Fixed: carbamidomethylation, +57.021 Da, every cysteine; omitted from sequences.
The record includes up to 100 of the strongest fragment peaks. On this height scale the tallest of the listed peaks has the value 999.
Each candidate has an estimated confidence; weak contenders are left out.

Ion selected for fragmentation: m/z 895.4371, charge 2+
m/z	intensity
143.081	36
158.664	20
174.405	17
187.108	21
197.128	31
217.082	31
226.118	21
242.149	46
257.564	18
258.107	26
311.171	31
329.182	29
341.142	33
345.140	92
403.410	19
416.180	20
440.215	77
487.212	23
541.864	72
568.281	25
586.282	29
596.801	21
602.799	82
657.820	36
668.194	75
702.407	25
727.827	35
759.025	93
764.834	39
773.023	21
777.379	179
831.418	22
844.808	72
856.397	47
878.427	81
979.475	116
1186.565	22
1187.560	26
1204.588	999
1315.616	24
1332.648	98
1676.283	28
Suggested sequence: AAVSEQPQTTGGSQATTR
Posterior probability: 90%
Also possible: none in contention
Mods: none | Chemical formula: C71H120N24O30 | Intensity explained: 74% | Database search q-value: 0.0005 | Protein: Ladinin-1 (Lad1, P57016) | Organism: Mus musculus | Measured neutral mass: 1788.860 Da
Labelled peaks: 1204.588 [y12], 777.379 [y8], 979.475 [y10], 1332.648 [y13], 345.140 [int. SEQ], 602.799 [y12 2+], 878.427 [y9], 440.215 [b5-H2O], 242.149 [b3], 657.820 [y13-H2O 2+], 143.081 [b2], 217.082 [int. SE], 311.171 [b4-H2O], 586.282 [b6], 329.182 [b4], 258.107 [int. EQ], 1187.560 [y12-NH3], 1315.616 [y13-NH3], 1186.565 [y12-H2O], 226.118 [int. QP], 187.108 [int. VS]

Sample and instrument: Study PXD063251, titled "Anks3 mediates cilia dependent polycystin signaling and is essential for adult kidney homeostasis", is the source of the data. Sampled organism(s): Mus musculus. Sample details: strain: Pkd1 flox/flox; Pax8rtTA; TetOCre; material: primary kidney cell culture; extract: anti-Anks3 immunoprecipitate, 75 kDa gel band. Protease: trypsin. Instrument of acquisition: Q Exactive Plus.